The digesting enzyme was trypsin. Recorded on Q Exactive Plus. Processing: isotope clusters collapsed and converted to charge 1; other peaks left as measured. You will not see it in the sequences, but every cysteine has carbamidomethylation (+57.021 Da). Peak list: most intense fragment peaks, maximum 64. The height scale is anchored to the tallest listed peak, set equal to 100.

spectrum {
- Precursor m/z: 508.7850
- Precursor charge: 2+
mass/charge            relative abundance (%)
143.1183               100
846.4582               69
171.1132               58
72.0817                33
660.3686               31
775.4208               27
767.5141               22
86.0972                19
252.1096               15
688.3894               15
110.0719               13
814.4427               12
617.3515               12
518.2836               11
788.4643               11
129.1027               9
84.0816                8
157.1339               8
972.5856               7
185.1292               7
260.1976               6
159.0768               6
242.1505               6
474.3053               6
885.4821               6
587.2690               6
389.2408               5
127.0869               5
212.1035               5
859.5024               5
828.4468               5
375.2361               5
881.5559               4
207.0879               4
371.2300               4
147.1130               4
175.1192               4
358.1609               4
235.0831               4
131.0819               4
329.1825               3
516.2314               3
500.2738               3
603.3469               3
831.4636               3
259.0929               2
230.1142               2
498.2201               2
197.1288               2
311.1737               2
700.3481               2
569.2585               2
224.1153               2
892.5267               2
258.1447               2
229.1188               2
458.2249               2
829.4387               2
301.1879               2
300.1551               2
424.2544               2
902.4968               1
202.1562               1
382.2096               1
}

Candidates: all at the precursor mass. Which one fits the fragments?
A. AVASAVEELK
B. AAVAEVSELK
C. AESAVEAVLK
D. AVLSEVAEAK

Result: A, AVASAVEELK.

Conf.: 99%
Fragment annotation: y(1) (147.1130), y(2) (260.1976), y(3) (389.2408), y(4) (518.2836), y(5) (617.3515), y(6) (688.3894), y(7) (775.4208), y(8) (846.4582), b(2) (171.1132), b(3) (242.1505), b(4) (329.1825), y(1)-H2O (129.1027), y(3)-H2O (371.2300), y(8)-H2O (828.4468), y(8)-NH3 (829.4387), b(4)-H2O (311.1737), b(5)-H2O (382.2096), a(2) (143.1183), a(4) (301.1879), parent-NH3^2 (500.2738), internal-AS-CO (131.0819), internal-AS (159.0768), internal-ASA-H2O (212.1035), internal-VE (229.1188), internal-ASA (230.1142), internal-VAS (258.1447), internal-EE (259.0929), internal-AVE (300.1551), internal-VEE (358.1609), Imm-V (72.0817), Imm-K-NH3 (84.0816), Imm-L/I (86.0972)